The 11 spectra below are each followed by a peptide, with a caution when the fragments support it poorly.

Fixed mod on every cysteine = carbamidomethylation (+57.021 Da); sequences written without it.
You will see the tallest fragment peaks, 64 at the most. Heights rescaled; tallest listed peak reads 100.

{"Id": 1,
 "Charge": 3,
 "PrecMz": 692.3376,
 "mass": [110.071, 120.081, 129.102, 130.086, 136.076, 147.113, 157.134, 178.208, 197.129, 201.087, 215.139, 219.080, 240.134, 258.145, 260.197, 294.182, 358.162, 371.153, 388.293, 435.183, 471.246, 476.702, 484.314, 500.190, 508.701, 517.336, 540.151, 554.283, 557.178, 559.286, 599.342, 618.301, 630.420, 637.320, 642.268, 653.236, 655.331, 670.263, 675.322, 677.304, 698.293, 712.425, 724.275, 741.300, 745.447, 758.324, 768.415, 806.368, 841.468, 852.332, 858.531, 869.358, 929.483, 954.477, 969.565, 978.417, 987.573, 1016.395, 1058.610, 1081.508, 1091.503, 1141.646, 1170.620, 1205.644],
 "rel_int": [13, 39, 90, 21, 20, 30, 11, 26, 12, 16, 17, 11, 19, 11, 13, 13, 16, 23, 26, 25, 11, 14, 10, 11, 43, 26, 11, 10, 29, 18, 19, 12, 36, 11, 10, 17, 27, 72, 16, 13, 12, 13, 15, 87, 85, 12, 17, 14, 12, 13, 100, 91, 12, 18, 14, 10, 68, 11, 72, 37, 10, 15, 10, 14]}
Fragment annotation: 147.113 -> y1 +K | 260.197 -> y2 +I | 388.293 -> y3 +K | 517.336 -> y4 +E | 630.420 -> y5 +L | 745.447 -> y6 +D | 858.531 -> y7 +I | 987.573 -> y8 +E | 1058.610 -> y9 +A | 1205.644 -> y10 +M[+15.9949] | 741.300 -> b6 | 371.153 -> b6++ | 869.358 -> b7 +Q | 435.183 -> b7++ | 1016.395 -> b8 +M[+15.9949] | 508.701 -> b8++ | 129.102 -> y1-H2O | 130.086 -> y1-NH3 | 969.565 -> y8-H2O | 1141.646 -> y10-CH4SO | 852.332 -> b7-NH3 | 500.190 -> b8-NH3++ | 201.087 -> int AE | 219.080 -> int M[+15.9949]A | 240.134 -> int EK-H2O | 258.145 -> int EK | 358.162 -> int EID | 471.246 -> int EIDL | 484.314 -> int LEKI | 110.071 -> immonium H
Match: [+42.0106]-N[+0.9840]M[+15.9949]HDLAQM[+15.9949]AEIDLEKIK as its M+1 isotope
Match confidence: near certain
Lower-ranked matches: nothing close
PTMs: acetylation on the N-terminus, deamidation on N1, oxidation on M2 and oxidation on M8

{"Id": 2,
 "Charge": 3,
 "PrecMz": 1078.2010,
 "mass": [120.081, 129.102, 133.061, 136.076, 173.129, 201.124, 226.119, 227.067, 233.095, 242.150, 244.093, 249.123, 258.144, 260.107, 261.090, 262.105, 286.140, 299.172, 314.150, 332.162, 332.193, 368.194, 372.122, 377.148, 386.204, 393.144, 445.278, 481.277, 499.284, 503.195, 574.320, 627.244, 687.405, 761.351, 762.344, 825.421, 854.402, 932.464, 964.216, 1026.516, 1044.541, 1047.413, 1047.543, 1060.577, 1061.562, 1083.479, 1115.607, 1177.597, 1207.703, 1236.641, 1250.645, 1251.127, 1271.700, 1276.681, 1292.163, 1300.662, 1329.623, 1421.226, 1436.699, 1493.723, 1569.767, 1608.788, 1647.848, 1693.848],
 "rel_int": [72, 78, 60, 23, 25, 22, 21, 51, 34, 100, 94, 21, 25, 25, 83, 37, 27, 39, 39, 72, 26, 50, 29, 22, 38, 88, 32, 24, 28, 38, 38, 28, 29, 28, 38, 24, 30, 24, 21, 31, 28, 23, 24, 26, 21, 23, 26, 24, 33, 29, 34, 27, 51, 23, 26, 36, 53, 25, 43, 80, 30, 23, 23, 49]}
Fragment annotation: no assignments
Match: unassigned

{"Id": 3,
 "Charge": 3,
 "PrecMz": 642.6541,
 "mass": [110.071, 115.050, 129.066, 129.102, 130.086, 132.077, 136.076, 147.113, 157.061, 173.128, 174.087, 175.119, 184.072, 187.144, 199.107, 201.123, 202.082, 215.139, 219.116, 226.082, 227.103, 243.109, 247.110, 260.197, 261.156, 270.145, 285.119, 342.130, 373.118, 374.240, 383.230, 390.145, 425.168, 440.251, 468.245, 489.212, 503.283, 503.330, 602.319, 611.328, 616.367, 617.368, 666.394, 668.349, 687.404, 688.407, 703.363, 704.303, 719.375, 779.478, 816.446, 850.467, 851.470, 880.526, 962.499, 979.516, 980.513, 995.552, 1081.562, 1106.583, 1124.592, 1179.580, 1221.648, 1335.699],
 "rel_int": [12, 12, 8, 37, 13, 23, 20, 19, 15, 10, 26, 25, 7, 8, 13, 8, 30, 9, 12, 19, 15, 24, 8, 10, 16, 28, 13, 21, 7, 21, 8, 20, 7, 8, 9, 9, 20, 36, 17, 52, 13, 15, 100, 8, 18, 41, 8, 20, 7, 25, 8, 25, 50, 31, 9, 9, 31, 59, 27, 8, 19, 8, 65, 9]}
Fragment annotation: 175.119 -> y1 +R | 503.330 -> y4 +SIK | 666.394 -> y5 +Y | 779.478 -> y6 +I | 880.526 -> y7 +T | 995.552 -> y8 +N[+0.9840] | 1124.592 -> y9 +E | 1221.648 -> y10 +P | 611.328 -> y10++ | 1335.699 -> y11 +N | 668.349 -> y11++ | 243.109 -> b2 +NQ | 390.145 -> b3 +M[+15.9949] | 489.212 -> b4 +V | 704.303 -> b6 +TN | 1106.583 -> y9-H2O | 602.319 -> y10-H2O++ | 226.082 -> b2-NH3 | 373.118 -> b3-NH3 | 173.128 -> int VT-CO | 187.144 -> int TI-CO | 199.107 -> int PE-CO | 201.123 -> int VT | 215.139 -> int TI | 219.116 -> int M[+15.9949]V-CO | 227.103 -> int PE | 247.110 -> int M[+15.9949]V | 342.130 -> int PEN[+0.9840] | 136.076 -> immonium Y
Match: NQM[+15.9949]VTNPEN[+0.9840]TIYSIKR as its M+1 isotope
Match confidence: near certain
Lower-ranked matches: nothing close
PTMs: oxidation on M3 and deamidation on N9

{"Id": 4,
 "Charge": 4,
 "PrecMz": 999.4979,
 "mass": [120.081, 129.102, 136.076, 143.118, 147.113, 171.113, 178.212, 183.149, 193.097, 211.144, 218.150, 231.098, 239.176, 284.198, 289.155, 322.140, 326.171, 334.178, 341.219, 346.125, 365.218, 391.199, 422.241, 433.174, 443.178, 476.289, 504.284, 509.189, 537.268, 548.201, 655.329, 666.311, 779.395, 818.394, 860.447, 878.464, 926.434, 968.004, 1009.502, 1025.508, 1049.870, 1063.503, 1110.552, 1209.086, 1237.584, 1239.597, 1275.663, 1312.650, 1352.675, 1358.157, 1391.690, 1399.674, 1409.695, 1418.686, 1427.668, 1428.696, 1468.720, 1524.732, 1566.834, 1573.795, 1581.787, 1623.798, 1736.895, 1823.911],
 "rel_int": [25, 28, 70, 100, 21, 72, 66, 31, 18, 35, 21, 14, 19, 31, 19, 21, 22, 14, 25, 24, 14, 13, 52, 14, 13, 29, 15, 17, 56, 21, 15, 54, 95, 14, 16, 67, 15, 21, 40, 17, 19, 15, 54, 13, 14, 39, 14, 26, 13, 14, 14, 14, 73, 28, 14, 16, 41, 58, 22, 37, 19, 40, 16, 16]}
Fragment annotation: 147.113 -> y1 +K | 218.150 -> y2 +A | 365.218 -> y3 +F | 422.241 -> y4 +G | 537.268 -> y5 +N[+0.9840] | 666.311 -> y6 +E | 779.395 -> y7 +L | 878.464 -> y8 +V | 1009.502 -> y9 +M | 1110.552 -> y10 +T | 1239.597 -> y11 +E | 1352.675 -> y12 +L | 1409.695 -> y13 +G | 1524.732 -> y14 +D | 1623.798 -> y15 +V | 1736.895 -> y16 +I | 1823.911 -> y17 +S | 1418.686 -> y27++ | 171.113 -> b2 +GI | 284.198 -> b3 +L | 341.219 -> b4 +G | 504.284 -> b5 +Y | 129.102 -> y1-H2O | 860.447 -> y8-H2O | 1391.690 -> y13-H2O | 1209.086 -> y23-NH3++ | 1312.650 -> b26-H2O++ | 143.118 -> a2 | 476.289 -> a5 | 183.149 -> int PI-CO | 211.144 -> int PI | 231.098 -> int TE | 322.140 -> int GYT | 326.171 -> int DPI | 334.178 -> int LGY | 346.125 -> int TED | 443.178 -> int TEDP | 509.189 -> int YTED | 120.081 -> immonium F | 136.076 -> immonium Y
Match: GILGYTEDPIVSSDIKGNSHSSIVDGLETMVLEN[+0.9840]GFAK as its M+1 isotope
Match confidence: very likely
Lower-ranked matches: nothing close
PTMs: deamidation on N34

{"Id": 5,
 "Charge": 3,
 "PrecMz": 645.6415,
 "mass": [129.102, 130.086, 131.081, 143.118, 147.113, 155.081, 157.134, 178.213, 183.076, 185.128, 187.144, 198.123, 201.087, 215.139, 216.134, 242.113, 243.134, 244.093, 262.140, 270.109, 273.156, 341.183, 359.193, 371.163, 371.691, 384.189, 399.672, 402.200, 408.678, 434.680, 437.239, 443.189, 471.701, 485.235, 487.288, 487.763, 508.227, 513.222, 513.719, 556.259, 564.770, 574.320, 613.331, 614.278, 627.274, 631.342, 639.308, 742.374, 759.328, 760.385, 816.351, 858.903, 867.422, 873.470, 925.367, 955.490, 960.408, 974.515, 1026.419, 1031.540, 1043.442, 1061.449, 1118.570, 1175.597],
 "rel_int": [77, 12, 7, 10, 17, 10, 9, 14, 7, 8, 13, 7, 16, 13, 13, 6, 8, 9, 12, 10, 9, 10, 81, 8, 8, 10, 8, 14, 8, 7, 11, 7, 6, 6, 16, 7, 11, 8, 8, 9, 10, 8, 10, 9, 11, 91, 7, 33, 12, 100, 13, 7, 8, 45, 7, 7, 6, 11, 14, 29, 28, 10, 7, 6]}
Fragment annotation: 147.113 -> y1 +K | 262.140 -> y2 +D | 359.193 -> y3 +P | 487.288 -> y4 +K | 574.320 -> y5 +S | 631.342 -> y6 +G | 760.385 -> y7 +E | 873.470 -> y8 +L | 437.239 -> y8++ | 974.515 -> y9 +T | 487.763 -> y9++ | 1031.540 -> y10 +G | 1118.570 -> y11 +S | 1175.597 -> y12 +G | 867.422 -> y17++ | 201.087 -> b2 +[+42.0106]-GT | 759.328 -> b7 | 816.351 -> b8 +G | 408.678 -> b8++ | 960.408 -> b10 +SG | 1061.449 -> b11 +T | 129.102 -> y1-H2O | 130.086 -> y1-NH3 | 341.183 -> y3-H2O | 613.331 -> y6-H2O | 742.374 -> y7-H2O | 371.691 -> y7-H2O++ | 858.903 -> y17-NH3++ | 183.076 -> b2-H2O | 270.109 -> b3-H2O | 627.274 -> b6-H2O | 371.163 -> b7-H2O++ | 399.672 -> b8-H2O++ | 443.189 -> b9-H2O++ | 471.701 -> b10-H2O++ | 1043.442 -> b11-H2O | 639.308 -> parent-H2O+++ | 187.144 -> int TL-CO | 198.123 -> int SK-H2O | 215.139 -> int TL | 216.134 -> int SK | 243.134 -> int LE | 273.156 -> int GSK | 402.200 -> int EGSK
Match: [+42.0106]-GTSDKNNGSGTLEGSKPDK as its M+1 isotope
Match confidence: near certain
Lower-ranked matches: nothing close
PTMs: acetylation on the N-terminus

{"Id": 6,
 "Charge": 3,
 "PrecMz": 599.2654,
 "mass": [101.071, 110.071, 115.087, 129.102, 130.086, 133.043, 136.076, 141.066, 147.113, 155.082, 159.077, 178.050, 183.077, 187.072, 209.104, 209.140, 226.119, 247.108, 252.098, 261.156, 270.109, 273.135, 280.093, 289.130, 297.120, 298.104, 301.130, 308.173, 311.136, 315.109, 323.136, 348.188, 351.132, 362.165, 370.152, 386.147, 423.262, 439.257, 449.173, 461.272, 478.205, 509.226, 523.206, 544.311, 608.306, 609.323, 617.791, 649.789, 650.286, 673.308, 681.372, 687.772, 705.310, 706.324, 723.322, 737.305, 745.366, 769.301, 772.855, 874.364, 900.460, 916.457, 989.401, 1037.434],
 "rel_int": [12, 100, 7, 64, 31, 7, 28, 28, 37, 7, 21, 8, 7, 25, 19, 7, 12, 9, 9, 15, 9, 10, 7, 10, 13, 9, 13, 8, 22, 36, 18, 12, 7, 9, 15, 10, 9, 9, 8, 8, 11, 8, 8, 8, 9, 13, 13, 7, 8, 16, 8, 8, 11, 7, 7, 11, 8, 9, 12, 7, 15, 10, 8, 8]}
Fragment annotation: 147.113 -> y1 +K | 261.156 -> y2 +N | 348.188 -> y3 +S | 461.272 -> y4 +L | 608.306 -> y5 +M[+15.9949] | 745.366 -> y6 +H | 187.072 -> b2 +AD | 129.102 -> y1-H2O | 130.086 -> y1-NH3 | 544.311 -> y5-CH4SO | 681.372 -> y6-CH4SO | 297.120 -> b3-H2O | 298.104 -> b3-NH3 | 159.077 -> a2 | 101.071 -> immonium Q | 110.071 -> immonium H | 136.076 -> immonium Y
Match: ADQAQYN[+0.9840]QMHM[+15.9949]LSNK
Match confidence: toss-up
Lower-ranked matches: ADQAQYNQMHM[+15.9949]LSNK as its M+1 isotope - long shot; ADQ[+0.9840]AQYNQMHM[+15.9949]LSNK - long shot; ADQAQ[+0.9840]YNQMHM[+15.9949]LSNK - long shot

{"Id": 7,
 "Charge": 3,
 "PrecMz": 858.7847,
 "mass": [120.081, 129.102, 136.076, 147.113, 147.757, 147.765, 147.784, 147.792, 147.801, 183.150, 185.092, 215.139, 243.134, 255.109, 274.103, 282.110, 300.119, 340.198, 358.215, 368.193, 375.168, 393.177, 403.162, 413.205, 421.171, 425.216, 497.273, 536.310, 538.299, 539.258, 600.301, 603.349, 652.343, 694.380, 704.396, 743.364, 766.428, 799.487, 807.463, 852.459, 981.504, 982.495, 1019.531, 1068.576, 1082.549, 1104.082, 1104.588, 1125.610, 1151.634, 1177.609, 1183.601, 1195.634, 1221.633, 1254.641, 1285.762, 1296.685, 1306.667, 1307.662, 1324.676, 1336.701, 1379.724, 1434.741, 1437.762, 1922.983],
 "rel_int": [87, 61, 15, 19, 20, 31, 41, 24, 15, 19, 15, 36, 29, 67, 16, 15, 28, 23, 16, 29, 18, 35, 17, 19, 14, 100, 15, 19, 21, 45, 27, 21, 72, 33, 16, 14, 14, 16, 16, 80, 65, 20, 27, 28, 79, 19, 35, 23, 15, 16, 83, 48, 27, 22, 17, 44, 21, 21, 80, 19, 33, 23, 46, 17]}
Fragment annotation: 425.216 -> y3 +SYR | 539.258 -> y4 +N | 652.343 -> y5 +I | 852.459 -> y7 +SL | 981.504 -> y8 +E | 1082.549 -> y9 +T | 1195.634 -> y10 +L | 1324.676 -> y11 +E | 1437.762 -> y12 +I | 1019.531 -> y17++ | 1306.667 -> y11-H2O | 1307.662 -> y11-NH3 | 136.076 -> immonium Y | 982.495 -> y8 isotope
Match: [+42.0106]-GGPLGLLEN[+0.9840]DKIELTESLINSYR
Match confidence: likely
Lower-ranked matches: [+42.0106]-GGPLGLLENDKIELTESLINSYR as its M+1 isotope - long shot
The 1 Da shift has two readings: isotope or deamidation.

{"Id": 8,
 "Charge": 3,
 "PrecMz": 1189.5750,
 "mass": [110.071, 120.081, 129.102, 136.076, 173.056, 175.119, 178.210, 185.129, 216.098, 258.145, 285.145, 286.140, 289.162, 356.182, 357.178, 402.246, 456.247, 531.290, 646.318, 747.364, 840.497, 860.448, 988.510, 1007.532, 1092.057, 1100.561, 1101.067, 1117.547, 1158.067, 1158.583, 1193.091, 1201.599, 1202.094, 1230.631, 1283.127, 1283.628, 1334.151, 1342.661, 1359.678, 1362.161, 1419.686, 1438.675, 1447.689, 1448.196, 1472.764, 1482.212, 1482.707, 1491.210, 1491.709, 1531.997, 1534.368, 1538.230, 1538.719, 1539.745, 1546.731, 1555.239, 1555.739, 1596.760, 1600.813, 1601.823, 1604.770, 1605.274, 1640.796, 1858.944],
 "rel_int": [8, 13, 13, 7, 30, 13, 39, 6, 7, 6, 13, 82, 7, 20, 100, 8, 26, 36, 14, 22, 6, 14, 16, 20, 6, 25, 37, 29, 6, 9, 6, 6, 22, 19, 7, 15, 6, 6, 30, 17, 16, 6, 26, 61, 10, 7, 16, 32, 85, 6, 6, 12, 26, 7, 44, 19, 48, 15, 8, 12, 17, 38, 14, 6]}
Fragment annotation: no assignments
Match: unknown

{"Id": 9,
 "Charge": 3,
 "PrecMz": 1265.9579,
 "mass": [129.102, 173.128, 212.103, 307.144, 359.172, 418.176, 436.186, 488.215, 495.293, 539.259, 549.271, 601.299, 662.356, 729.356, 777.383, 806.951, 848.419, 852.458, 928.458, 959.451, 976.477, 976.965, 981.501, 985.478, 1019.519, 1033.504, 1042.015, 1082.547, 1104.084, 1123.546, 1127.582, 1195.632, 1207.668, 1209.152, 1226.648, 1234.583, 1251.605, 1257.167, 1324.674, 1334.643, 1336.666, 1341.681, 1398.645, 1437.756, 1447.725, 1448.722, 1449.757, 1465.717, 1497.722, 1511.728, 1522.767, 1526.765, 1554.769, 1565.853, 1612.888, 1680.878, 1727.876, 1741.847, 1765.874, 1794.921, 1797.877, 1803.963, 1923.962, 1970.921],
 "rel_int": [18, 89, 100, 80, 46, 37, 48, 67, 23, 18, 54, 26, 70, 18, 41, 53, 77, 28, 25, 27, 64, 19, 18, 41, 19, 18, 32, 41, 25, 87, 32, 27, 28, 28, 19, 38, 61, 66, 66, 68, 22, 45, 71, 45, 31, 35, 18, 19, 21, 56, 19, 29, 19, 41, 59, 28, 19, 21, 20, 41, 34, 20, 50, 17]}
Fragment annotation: no assignments
Match: unassigned

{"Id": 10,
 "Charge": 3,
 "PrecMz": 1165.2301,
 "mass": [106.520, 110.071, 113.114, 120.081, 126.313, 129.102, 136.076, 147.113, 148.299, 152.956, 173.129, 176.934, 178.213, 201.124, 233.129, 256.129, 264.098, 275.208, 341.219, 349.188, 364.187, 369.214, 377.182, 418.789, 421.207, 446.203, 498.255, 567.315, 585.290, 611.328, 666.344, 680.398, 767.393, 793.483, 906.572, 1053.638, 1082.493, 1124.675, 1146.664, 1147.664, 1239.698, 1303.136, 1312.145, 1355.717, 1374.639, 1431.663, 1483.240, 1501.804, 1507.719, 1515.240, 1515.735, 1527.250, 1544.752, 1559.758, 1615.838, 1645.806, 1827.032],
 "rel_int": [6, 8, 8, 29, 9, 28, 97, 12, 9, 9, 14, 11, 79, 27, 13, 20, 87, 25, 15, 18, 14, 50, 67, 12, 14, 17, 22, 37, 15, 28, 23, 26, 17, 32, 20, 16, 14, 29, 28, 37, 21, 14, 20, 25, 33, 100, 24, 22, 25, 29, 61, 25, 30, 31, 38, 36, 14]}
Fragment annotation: no assignments
Match: no peptide assigned

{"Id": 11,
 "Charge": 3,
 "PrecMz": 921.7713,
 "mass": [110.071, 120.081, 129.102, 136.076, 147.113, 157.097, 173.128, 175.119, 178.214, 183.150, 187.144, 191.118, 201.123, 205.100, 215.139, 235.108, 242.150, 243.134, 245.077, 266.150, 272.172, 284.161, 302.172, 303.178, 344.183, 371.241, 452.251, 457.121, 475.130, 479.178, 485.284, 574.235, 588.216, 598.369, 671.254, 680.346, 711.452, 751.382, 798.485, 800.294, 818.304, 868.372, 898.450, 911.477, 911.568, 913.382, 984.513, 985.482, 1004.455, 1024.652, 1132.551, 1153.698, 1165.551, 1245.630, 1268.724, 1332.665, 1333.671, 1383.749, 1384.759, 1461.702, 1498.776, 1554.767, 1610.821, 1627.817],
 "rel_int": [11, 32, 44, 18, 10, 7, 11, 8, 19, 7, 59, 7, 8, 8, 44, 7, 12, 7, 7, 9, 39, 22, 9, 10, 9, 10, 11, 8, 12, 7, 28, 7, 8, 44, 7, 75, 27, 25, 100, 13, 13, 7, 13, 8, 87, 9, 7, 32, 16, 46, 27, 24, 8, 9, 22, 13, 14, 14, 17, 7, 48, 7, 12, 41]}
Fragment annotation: no assignments
Match: no confident match

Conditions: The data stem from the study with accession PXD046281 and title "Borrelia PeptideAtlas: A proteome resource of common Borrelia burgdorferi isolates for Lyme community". The sample material stems from Borreliella burgdorferi. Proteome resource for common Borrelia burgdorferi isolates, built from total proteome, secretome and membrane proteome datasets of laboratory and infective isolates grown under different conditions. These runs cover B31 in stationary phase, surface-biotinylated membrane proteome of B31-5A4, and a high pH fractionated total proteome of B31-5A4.